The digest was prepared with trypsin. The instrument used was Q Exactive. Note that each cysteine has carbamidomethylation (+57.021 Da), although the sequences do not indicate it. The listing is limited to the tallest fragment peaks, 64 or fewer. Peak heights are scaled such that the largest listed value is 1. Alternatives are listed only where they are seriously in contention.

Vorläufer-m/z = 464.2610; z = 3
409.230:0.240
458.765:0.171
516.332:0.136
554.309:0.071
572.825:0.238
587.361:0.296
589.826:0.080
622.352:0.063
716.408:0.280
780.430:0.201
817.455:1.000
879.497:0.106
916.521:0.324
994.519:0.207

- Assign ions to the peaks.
  y7^2 at 409.230, y8^2 at 458.765, y4 at 516.332, y10^2 at 572.825, y5 at 587.361, y11^2 at 622.352, y6 at 716.408, y7 at 817.455, y8 at 916.521

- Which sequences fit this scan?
  FVDLVTEAVNKR
Match confidence: 0.99